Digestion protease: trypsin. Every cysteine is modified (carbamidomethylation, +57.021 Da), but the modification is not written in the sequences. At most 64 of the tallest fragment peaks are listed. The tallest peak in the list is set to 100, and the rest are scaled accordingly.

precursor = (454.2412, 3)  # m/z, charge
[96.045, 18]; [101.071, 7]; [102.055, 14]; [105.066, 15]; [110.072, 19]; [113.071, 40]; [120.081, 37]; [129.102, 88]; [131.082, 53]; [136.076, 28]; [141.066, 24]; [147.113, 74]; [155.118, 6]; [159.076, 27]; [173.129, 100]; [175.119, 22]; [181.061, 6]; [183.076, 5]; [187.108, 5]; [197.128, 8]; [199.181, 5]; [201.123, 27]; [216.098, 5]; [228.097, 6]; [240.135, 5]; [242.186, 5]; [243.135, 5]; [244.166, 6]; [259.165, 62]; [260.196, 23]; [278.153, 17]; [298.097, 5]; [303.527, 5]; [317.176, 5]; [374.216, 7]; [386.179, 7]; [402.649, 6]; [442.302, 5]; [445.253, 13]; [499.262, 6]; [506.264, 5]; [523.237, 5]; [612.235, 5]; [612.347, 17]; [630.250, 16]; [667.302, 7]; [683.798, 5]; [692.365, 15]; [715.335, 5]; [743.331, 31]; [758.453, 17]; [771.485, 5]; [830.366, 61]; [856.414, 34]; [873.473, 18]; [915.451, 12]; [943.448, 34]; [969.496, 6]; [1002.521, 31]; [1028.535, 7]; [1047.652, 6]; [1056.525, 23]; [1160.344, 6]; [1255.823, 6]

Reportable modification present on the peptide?
No, there is none to report.

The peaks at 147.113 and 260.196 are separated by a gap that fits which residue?
Spacing 113.083 -> leucine or isoleucine (L/I), residue mass 113.084.

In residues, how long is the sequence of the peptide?
The peptide is 12 residues long.

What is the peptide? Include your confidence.
1. GTSLEDNRDILK	99%

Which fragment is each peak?
immonium E 102.055
y1-H2O 129.102
a2 131.082
b2-H2O 141.066
y1 147.113
b2 159.076
b3-H2O 228.097
y2-H2O 242.186
y2 260.196
DNR internal 386.179
NRDI internal 499.262
y6 758.453
y7 873.473
y8 1002.521

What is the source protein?
Trafficking protein particle complex subunit (G4M0U2), residues 73 to 84 (other genes whose proteins hold it: 1).